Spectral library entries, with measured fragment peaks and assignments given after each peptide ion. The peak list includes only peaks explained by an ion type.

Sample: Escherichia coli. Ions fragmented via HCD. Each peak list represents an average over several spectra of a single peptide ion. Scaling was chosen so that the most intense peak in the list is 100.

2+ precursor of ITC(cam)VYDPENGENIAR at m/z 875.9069
133.043 [19.1] imm. C(cam) / 175.119 [6.8] y1 / 187.144 [10.7] a2 /
215.139 [12.1] b2 / 232.112 [24.8] internal-C(cam)V-CO / 246.156 [5.3] y2 /
260.107 [17.4] internal-C(cam)V / 262.086 [9.6] internal-TC(cam) / 357.159 [32.7] b3-H2O /
361.154 [9.7] internal-TC(cam)V / 375.170 [16.6] b3 / 423.170 [3.6] internal-C(cam)VY /
473.284 [5.4] y4 / 474.238 [6.8] b4 / 538.197 [7.0] internal-C(cam)VYD /
659.348 [5.5] y6 / 773.391 [7.9] y7 / 982.461 [4.9] y9-NH3 /
999.487 [100.0] y9 / 1114.514 [22.3] y10 / 1277.577 [31.5] y11 /
1376.646 [8.3] y12
Posterior probability: 99%

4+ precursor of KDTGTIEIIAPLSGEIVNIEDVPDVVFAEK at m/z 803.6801
102.055 [5.6] imm. E / 120.081 [12.4] imm. F / 129.102 [14.8] y1-H2O /
130.086 [4.0] y1-NH3 / 147.113 [8.7] y1 / 183.113 [3.2] internal-LS-H2O /
183.149 [10.6] internal-PL-CO / 187.071 [3.5] internal-GE / 197.128 [3.4] internal-VP /
200.139 [9.1] internal-NI-CO / 201.123 [4.6] internal-LS / 211.143 [8.4] internal-PL /
213.087 [10.4] internal-PD / 214.118 [16.2] internal-VN / 215.139 [4.5] internal-TI /
226.118 [5.3] b2-H2O / 228.134 [7.1] internal-NI / 244.130 [4.1] b2 /
245.077 [5.3] internal-ED / 258.144 [3.6] y2-H2O / 276.155 [5.0] y2 /
280.164 [4.2] internal-PLS-H2O / 298.178 [9.8] internal-PLS / 300.155 [3.9] b6-NH3(2+) /
347.193 [10.1] y3 / 358.161 [5.6] internal-IED / 373.188 [6.3] b7(2+) /
429.732 [10.3] b8(2+) / 444.228 [3.6] y8-NH3(2+) / 452.742 [33.6] y8(2+) /
472.206 [7.0] internal-NIED / 484.241 [26.6] internal-PLSGE / 486.270 [10.6] b9(2+) /
494.261 [24.3] y4 / 521.790 [4.1] b10(2+) / 558.295 [6.2] internal-PDVVF /
570.322 [3.6] b11(2+) / 593.326 [13.5] y5 / 597.325 [20.4] internal-PLSGEI /
616.327 [9.7] b6 / 629.327 [6.8] internal-PDVVFA / 692.396 [11.5] y6 /
727.364 [4.0] b7-H2O / 745.371 [41.4] b7 / 763.409 [6.4] b15(2+) /
807.420 [9.8] y7 / 830.456 [4.0] a8 / 840.447 [5.9] b8-H2O /
841.425 [3.5] b8-NH3 / 858.456 [66.1] b8 / 904.476 [100.0] y8 /
953.526 [3.2] b9-H2O / 971.540 [28.3] b9 / 1003.546 [12.2] y9 /
1024.560 [4.7] b10-H2O / 1042.575 [39.6] b10 / 1118.571 [22.4] y10 /
1229.596 [3.9] y11-H2O / 1247.612 [23.7] y11 / 1360.686 [5.4] y12 /
1474.741 [6.2] y13
Posterior probability: 99%

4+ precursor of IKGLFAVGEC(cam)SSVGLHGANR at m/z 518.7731
102.055 [29.2] imm. E / 110.072 [56.4] imm. H / 120.081 [100.0] imm. F /
133.043 [31.5] imm. C(cam) / 175.119 [78.4] y1 / 228.135 [40.9] internal-AVG /
277.644 [16.6] y5(2+) / 289.162 [31.4] y2 / 357.179 [21.3] internal-AVGE /
362.697 [26.0] y7(2+) / 389.218 [20.6] internal-GLFA / 412.230 [17.3] y8(2+) /
417.221 [47.8] y4 / 455.746 [24.2] y9(2+) / 499.261 [50.3] y10(2+) /
514.273 [58.5] precursor-H2O(4+) / 554.277 [47.1] y5 / 579.275 [54.6] y11(2+) /
630.397 [52.4] b6 / 633.322 [32.2] b19(3+) / 672.305 [48.5] y13(2+) /
724.385 [81.1] y7 / 823.452 [21.1] y8 / 910.484 [16.1] y9 /
979.504 [26.5] y10-H2O / 997.512 [16.7] y10
Posterior probability: 99%

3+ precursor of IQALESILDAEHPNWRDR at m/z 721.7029
157.133 [8.3] internal-AL-CO / 175.119 [71.2] y1 / 185.128 [9.5] internal-AL /
200.103 [8.5] internal-QA / 201.123 [6.9] internal-SI / 214.155 [9.3] a2 /
215.139 [6.6] internal-LE-CO / 225.123 [33.8] b2-NH3 / 242.150 [88.5] b2 /
243.132 [7.9] internal-LE / 290.145 [7.7] y2 / 296.160 [8.4] b3-NH3 /
313.187 [57.9] b3 / 490.745 [22.3] y7(2+) / 590.784 [70.3] y9(2+) /
648.298 [8.9] y10(2+) / 704.841 [15.2] y11(2+) / 761.378 [11.1] y12(2+) /
804.895 [38.0] y13(2+) / 826.397 [10.8] y6-NH3 / 843.421 [7.7] y6 /
860.409 [9.9] y14-H2O(2+) / 860.910 [13.3] y14-NH3(2+) / 869.418 [24.3] y14(2+) /
869.917 [29.4] y14(2+) M+1 / 925.961 [29.6] y15(2+) / 952.468 [10.8] y16-H2O(2+) /
952.965 [15.8] y16-NH3(2+) / 961.478 [100.0] y16(2+) / 980.477 [9.0] y7 /
1016.992 [14.1] y17-NH3(2+)
Posterior probability: 99%